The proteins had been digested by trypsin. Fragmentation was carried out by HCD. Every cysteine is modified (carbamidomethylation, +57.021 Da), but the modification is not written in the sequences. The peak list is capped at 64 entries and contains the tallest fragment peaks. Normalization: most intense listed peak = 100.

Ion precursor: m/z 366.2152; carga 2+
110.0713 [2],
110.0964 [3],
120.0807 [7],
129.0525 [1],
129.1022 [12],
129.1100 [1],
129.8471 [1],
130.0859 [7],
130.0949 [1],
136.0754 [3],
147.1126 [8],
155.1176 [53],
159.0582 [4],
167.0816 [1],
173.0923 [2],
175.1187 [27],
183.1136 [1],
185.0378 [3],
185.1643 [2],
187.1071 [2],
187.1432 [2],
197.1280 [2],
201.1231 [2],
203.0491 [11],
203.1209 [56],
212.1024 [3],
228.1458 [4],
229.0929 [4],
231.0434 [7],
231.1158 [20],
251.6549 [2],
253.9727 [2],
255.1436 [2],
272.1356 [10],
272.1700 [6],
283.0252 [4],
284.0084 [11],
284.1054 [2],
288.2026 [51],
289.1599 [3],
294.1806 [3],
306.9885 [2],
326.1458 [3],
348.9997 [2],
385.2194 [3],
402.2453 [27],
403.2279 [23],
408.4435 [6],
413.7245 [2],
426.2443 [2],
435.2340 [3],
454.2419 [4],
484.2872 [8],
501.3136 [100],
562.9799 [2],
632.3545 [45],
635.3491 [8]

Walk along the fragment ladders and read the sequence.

The precursor has m/z 366.2152 and charge 2+, which gives a neutral mass of 730.416 Da.

The y-ion series, read from the C-terminus, with a start of 19.018 (water plus a proton):
y1 175.1187: +156.1009 = R
y2 289.1599: +114.0412 = N
y3 402.2453: +113.0854 = L/I
y4 501.3136: +99.0683 = V
y5 632.3545: +131.0409 = M
Delta (MH+ - last y): 99.07 = V

Calculated mass 730.416 Da; matched peptide VMVLNR. Caveat: nothing in these steps tells L from I.

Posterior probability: 99%
Peak labels:
ion	m/z
y4	501.3136
a2	203.1209
y5	632.3545
y3	402.2453
y1	175.1187
b2	231.1158
y2-NH3	272.1356
y4-NH3	484.2872
y3-NH3	385.2194
y2	289.1599